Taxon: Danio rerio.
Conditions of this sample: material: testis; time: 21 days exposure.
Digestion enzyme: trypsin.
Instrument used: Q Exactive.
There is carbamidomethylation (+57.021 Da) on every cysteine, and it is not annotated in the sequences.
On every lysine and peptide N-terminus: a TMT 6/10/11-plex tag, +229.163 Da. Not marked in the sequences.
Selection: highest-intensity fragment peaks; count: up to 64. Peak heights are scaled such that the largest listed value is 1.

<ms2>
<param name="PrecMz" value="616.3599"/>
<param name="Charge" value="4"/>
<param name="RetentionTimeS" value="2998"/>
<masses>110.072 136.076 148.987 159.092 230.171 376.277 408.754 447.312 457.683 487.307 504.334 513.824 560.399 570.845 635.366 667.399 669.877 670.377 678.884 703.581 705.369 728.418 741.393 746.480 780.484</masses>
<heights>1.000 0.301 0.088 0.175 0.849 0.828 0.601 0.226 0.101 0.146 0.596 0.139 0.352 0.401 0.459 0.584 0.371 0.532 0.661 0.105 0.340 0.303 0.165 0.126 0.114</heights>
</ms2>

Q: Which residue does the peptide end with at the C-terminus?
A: Lysine [K].

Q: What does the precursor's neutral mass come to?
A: Result 2461.410 Da; calc: (m/z − 1.00728) × 4.

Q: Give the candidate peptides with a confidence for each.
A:
1. NKDPLNESVVQLYQK [almost certain]

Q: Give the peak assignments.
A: 136.076 is imm. Y | 230.171 is intact tag | 376.277 is y1 | 408.754 is b3++ | 487.307 is y2-NH3 | 504.334 is y2 | 513.824 is b5++ | 570.845 is b6++ | 635.366 is b7++ | 667.399 is y3 | 669.877 is b8-H2O++ | 670.377 is b8-NH3++ | 678.884 is b8++ | 728.418 is b9++ | 780.484 is y4

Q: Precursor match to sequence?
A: Calculated m/z 616.3610 implies an error of -1.8 ppm.

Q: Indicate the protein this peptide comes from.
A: Myosin heavy chain, fast skeletal muscle (myhz1.3, B8A569), residues 601 to 615; the same sequence is also encoded elsewhere (other genes: 5).

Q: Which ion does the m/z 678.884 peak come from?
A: mz=678.884; ion=b8++; description=the first 8 residues (NKDPLNES), charge 2+

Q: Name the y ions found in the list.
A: y1, y2, y3 and y4.